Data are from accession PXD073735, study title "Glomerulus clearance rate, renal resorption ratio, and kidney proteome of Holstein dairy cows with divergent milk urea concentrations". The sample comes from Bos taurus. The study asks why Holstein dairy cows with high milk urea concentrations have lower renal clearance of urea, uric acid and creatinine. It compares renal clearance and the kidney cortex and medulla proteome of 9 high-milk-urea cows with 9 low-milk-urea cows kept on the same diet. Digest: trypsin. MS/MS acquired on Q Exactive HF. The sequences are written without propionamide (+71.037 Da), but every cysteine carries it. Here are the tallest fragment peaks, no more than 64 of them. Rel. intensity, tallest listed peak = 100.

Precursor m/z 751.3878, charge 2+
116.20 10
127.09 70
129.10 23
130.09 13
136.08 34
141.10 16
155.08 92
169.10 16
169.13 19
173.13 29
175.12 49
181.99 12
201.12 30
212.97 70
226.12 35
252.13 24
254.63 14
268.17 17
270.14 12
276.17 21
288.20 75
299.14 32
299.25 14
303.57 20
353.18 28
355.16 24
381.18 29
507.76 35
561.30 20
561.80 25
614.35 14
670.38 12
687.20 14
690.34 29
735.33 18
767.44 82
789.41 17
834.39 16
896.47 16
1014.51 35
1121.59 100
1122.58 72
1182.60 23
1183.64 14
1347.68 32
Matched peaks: a2 = 127.09, int PA-CO = 141.10, b2 = 155.08, int PA = 169.10, y1 = 175.12, int PQ = 226.12, b3 = 252.13, int PAV = 268.17, y2 = 288.20, a4 = 353.18, int EPQ = 355.16, b4 = 381.18, y10^2+ = 561.30, y10^2+ 13C = 561.80, y6 = 670.38, b7 = 735.33, y7 = 767.44, y10 = 1121.59, y12 = 1347.68
Candidate sequences:
* GPPEPQEPPAVDLR (very strong)
PTMs: none | Chemical formula: C66H104N18O22 | Precursor mass error: +2.5 ppm | Explained intensity: 55% | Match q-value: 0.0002 | Species: Bos taurus